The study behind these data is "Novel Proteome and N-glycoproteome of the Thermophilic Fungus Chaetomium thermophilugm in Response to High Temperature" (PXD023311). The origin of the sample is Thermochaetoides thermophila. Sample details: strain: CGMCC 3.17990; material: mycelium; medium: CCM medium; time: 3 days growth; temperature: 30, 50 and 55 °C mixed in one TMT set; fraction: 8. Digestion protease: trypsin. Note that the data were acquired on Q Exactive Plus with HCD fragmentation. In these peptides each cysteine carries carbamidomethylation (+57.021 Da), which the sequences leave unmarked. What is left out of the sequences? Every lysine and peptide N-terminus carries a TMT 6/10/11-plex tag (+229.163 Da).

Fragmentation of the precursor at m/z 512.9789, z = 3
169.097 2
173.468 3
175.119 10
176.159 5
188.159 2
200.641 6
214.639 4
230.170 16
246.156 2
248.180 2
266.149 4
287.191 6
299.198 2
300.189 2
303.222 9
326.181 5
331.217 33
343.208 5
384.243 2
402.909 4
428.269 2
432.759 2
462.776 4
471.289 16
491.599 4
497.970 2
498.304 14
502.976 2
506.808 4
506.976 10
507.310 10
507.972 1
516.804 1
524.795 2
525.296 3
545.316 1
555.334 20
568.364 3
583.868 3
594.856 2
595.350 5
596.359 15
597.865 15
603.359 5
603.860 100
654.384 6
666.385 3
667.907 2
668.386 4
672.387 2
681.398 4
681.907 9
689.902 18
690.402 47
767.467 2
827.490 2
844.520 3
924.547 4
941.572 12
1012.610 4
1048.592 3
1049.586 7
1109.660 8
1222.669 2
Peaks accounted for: 175.119 -> y1+ +R | 246.156 -> y2+ +A | 343.208 -> y3+ +P | 844.520 -> y6+ +GSK | 941.572 -> y7+ +P | 471.289 -> y7++ | 1012.610 -> y8+ +A | 506.808 -> y8++ | 1109.660 -> y9+ +P | 555.334 -> y9++ | 603.860 -> y10++ +P | 402.909 -> y10+++ | 331.217 -> b1+ +T | 428.269 -> b2+ +P | 596.359 -> b4+ +PA | 597.865 -> b8++ | 681.907 -> b10++ +PA | 326.181 -> y3-NH3+ | 827.490 -> y6-NH3+ | 924.547 -> y7-NH3+ | 462.776 -> y7-NH3++ | 594.856 -> y10-H2O++ | 595.350 -> y10-NH3++ | 303.222 -> a1+ | 568.364 -> a4+ | 506.976 -> precursor-H2O+++ | 169.097 -> internal PA | 266.149 -> internal PPA | 230.170 -> tag ion | 507.310 -> precursor-H2O+++ M+1
Possible sequences:
1. TPPAPGSKPAR 99%
PTMs: only the fixed ones
Calculated mass: 1535.9190 Da
Mass error: -2.7 ppm
Bonds covered: 8 of 10
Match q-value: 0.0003
Taxon: Chaetomium thermophilum